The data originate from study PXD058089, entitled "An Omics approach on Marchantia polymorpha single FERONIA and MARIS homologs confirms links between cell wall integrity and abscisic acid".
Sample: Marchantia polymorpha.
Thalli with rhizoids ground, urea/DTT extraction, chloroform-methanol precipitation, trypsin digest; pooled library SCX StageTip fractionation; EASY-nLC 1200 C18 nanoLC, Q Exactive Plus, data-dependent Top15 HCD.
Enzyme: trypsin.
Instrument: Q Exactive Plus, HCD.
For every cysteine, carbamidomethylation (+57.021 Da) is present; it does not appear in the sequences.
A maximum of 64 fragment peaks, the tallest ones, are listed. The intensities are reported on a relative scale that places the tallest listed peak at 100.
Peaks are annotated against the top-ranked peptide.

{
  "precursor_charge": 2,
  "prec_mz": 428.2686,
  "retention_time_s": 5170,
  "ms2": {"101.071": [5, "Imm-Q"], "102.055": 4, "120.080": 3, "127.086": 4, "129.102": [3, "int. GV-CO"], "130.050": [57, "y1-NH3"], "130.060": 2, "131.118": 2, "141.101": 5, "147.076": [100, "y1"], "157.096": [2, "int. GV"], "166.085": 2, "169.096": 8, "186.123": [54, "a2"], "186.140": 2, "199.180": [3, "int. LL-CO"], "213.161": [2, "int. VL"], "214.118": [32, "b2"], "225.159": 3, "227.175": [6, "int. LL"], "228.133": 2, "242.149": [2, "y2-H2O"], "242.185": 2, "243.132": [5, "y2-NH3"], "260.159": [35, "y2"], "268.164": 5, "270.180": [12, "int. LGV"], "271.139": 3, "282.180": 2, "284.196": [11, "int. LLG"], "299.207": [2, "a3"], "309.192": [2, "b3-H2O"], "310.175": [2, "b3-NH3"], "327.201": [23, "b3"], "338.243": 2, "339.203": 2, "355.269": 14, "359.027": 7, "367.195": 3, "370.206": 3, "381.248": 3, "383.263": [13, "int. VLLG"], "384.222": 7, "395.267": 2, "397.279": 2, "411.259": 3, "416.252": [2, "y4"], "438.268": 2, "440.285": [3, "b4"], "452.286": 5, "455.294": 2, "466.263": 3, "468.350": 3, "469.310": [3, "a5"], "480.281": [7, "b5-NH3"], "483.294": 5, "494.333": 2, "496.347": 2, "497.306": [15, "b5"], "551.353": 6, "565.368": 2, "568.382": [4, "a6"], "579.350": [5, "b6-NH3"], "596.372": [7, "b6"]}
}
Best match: NVLLGVLQ - high
Molecular formula: C39H70N10O11
Explained intensity: 77%
Backbone bonds with an ion: 6 of 7
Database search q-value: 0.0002
Neutral mass: 854.523 Da
Order not fixed by the main ion series: N1-V2